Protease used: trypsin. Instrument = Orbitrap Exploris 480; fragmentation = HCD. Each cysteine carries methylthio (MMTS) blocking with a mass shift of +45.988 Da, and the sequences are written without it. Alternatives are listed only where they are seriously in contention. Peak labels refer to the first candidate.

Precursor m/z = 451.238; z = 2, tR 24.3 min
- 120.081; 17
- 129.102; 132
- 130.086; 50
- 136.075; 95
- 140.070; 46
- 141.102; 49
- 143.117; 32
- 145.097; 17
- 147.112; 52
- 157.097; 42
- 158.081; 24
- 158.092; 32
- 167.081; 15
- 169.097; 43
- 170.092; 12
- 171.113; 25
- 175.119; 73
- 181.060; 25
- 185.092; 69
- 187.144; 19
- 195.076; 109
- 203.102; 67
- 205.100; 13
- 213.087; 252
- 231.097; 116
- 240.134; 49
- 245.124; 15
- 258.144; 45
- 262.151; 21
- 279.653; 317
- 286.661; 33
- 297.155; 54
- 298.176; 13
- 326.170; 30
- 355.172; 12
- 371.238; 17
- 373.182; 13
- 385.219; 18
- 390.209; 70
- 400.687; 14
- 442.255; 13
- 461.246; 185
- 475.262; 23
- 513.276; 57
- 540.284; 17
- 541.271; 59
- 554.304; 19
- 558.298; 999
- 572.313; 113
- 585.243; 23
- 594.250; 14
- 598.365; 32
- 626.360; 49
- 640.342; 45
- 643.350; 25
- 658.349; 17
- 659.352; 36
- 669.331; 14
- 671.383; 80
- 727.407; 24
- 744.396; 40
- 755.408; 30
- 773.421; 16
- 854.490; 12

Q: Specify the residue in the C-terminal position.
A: Arginine, written R.

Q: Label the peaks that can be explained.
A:
ion	m/z
y1	175.12
y2	262.15
y3	390.21
y4	461.25
y5	558.30
y5^2	279.65
y6	671.38
b2	231.10
y1-NH3	158.09
y2-NH3	245.12
y3-NH3	373.18
y5-H2O	540.28
y5-NH3	541.27
y7-NH3	755.41
b2-H2O	213.09
b3-H2O	326.17
a2	203.10
int. PA-CO	141.10
int. PA	169.10
int. PAQ	297.16

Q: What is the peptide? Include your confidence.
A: ETIPAQSR
Confidence: 99%
Could also be: n/a

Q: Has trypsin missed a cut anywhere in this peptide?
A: No.

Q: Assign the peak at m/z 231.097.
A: The ion observed at m/z 231.097 is b2. It represents the first 2 residues (ET), charge 1+.